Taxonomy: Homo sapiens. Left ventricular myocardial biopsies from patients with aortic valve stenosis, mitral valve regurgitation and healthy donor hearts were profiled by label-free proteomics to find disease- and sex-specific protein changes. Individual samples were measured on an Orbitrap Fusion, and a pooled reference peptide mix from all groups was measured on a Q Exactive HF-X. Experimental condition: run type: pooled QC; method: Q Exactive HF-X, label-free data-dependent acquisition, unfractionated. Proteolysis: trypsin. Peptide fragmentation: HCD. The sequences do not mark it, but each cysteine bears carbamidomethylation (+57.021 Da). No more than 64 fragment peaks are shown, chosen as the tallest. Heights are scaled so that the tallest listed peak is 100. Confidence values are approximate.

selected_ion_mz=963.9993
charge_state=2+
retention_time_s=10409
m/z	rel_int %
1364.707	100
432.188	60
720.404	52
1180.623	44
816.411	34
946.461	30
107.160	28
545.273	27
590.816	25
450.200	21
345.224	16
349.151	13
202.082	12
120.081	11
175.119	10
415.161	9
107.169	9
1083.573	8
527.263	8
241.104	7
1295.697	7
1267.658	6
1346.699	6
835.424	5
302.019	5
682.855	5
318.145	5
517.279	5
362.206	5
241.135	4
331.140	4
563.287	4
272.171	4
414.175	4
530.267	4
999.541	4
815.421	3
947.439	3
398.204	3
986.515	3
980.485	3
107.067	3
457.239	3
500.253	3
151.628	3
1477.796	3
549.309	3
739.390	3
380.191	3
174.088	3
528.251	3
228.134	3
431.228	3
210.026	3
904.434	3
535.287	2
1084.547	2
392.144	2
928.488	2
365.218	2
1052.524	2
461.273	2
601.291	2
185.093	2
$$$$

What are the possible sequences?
{"NSFTIPSPPGIPEEVGTGK": 0.99}

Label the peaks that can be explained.
y14 1364.71
b4-18 432.19
y12 1180.62
y8 816.41
b5-18 545.27
y12^2+ 590.82
b4 450.20
b3 349.15
b2 202.08
immonium F 120.08
y11 1083.57
y13 1267.66
y14-18 1346.70
y14^2+ 682.86
y4 362.21
b3-18 331.14
b5 563.29
y10 986.52
b10-18 980.49
y15 1477.80
a2 174.09
a5 535.29
int. PPGI 365.22
y5 461.27
int. PS 185.09

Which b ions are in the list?
b2, b3, b4 and b5.

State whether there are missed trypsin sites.
No missed cleavages.